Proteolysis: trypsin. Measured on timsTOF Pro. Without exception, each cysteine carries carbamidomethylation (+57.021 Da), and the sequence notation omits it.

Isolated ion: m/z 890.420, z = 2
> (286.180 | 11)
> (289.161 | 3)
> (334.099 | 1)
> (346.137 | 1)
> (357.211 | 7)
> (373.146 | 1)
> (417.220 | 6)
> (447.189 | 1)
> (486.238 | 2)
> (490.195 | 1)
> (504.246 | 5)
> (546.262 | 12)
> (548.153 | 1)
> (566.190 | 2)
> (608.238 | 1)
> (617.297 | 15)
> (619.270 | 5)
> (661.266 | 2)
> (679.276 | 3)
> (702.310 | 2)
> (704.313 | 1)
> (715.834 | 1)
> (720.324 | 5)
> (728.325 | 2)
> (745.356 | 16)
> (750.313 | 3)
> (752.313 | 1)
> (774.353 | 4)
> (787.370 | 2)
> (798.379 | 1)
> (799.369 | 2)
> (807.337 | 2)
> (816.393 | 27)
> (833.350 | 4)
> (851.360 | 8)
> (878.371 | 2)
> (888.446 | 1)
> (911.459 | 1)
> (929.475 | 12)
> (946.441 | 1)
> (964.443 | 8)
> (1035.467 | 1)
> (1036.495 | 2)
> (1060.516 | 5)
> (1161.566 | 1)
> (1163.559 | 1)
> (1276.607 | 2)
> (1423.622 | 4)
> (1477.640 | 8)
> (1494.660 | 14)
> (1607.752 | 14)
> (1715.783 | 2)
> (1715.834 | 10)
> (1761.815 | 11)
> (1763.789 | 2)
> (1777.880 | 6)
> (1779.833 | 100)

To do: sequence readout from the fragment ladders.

The precursor appears at m/z 890.420 with charge 2+; its neutral mass is 1778.825 Da.

y ions read from the C-terminal end; the starting point is water plus a proton (19.018):
y2 289.161: +270.143 = tentatively N + R, order unknown
y3 417.220: +128.059 = Q
y4 546.262: +129.042 = E
y5 617.297: +71.035 = A
y6 745.356: +128.059 = Q
y7 816.393: +71.037 = A
y8 929.475: +113.082 = L/I
y9 1060.516: +131.041 = M
y10 1161.566: +101.050 = T
y12 1423.622: +262.056 = tentatively D + M(+15.99), order unknown
y13 1494.660: +71.038 = A
y14 1607.752: +113.092 = L/I
Difference between MH+ and the last y ion: 172.08 = tentatively A + T, order unknown

b series, read from the N-terminus, beginning at a proton (1.007):
b ion 357.211: +356.204 = unidentified residues
b ion 504.246: +147.035 = M(+15.99)
b ion 619.270: +115.024 = D
b ion 720.324: +101.054 = T
b ion 851.360: +131.036 = M
b ion 964.443: +113.083 = L/I

That gives [172.08 Da]LAM[+15.9949]DTMLAQAEQ[270.143 Da]; these steps do not settle the rest. L stands for leucine or isoleucine, which have the same mass.

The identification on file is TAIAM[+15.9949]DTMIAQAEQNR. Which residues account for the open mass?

172.08 = TA (calculated 172.085)
270.143 = NR (calculated 270.144)
Its calculated mass is 1778.829 Da, and the precursor gives 1778.825.

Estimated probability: 99%
Fragment annotation: 1779.83 p, 816.39 y7, 745.36 y6, 617.30 y5, 1607.75 y14, 1494.66 y13, 929.48 y8, 546.26 y4, 964.44 b9, 851.36 b8, 1477.64 y13-NH3, 357.21 b4, 417.22 y3, 619.27 b6, 720.32 b7, 504.25 b5, 1060.52 y9, 1423.62 y12, 833.35 b8-H2O, 289.16 y2, 728.33 y6-NH3, 702.31 b7-H2O, 799.37 y7-NH3, 486.24 b5-H2O, 447.19 int. IAM[+15.9949]D, 798.38 y7-H2O, 946.44 b9-H2O, 1161.57 y10, 911.46 y8-H2O